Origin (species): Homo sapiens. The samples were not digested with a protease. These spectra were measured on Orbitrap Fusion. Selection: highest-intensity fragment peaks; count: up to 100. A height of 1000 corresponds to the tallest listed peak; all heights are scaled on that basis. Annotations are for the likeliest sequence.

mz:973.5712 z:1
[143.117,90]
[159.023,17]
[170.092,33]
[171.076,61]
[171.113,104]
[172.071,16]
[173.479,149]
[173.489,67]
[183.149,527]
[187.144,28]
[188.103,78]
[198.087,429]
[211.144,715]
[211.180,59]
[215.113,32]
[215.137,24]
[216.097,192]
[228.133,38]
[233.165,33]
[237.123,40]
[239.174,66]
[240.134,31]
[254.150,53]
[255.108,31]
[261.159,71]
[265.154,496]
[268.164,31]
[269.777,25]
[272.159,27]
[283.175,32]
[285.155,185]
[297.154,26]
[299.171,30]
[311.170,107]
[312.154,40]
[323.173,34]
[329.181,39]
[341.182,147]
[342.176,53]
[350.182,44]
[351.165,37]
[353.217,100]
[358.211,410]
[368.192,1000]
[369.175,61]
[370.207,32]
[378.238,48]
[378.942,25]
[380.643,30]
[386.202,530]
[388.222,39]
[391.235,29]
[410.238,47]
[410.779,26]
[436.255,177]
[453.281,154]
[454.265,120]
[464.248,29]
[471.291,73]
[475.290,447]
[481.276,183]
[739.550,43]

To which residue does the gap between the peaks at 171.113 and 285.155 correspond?
The separation is 114.042, consistent with asparagine (N) at residue mass 114.043.

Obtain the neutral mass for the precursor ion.
972.564 Da, from (m/z − 1.00728) × 1.

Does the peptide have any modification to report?
None to report.

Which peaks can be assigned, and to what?
265.154 → y2 +FV
378.238 → y3 +L
475.290 → y4 +P
171.113 → b2 +GL
285.155 → b3 +N
386.202 → b4 +T
368.192 → b4-H2O
369.175 → b4-NH3
481.276 → b5-H2O
143.117 → a2
311.170 → int. LNT-H2O
329.181 → int. LNT
358.211 → int. PLF

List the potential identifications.
#1 GLNTIPLFV (99%)

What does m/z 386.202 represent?
m/z 386.202: b4, the first 4 residues (GLNT), charge 1+.